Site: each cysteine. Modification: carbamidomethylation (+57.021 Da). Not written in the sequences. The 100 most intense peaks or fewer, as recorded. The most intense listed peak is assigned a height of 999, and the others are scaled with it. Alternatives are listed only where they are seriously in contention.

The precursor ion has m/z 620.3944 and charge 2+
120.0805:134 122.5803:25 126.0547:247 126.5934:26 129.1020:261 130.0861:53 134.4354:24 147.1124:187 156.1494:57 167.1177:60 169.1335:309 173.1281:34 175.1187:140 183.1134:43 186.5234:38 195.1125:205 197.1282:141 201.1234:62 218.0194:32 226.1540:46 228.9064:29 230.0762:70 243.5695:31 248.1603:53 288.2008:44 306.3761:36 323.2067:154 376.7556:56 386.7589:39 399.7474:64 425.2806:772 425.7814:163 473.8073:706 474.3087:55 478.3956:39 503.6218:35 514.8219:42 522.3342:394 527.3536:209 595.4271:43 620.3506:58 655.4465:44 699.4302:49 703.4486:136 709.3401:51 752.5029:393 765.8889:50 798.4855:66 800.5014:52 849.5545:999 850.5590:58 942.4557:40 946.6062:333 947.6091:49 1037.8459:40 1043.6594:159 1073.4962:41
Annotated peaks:
y1 +K 147.1124
y5 527.3536
y6 +K 655.4465
y7 +P 752.5029
y7^2+ 376.7556
y8 +P 849.5545
y8^2+ 425.2806
y9 +P 946.6062
y9^2+ 473.8073
y10 +P 1043.6594
y10^2+ 522.3342
b2 +PV 197.1282
y1-H2O 129.1020
y1-NH3 130.0861
a2 169.1335
int(PP-CO) 167.1177
int(PP) 195.1125
int(PK) 226.1540
int(PPK) 323.2067
y8^2+ isotope 425.7814
y9^2+ isotope 474.3087
y8 isotope 850.5590
y9 isotope 947.6091
Possible sequences:
1. PVPPPPKPAIVK 0.99
Mods: none | Chemical formula: C61H102N14O13 | Theoretical neutral mass: 1238.7751 Da | Bond coverage: 7 of 11 | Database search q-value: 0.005 | Precursor neutral mass: 1238.774 Da

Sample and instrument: Digestion protease: trypsin. Acquisition was done on Orbitrap Fusion.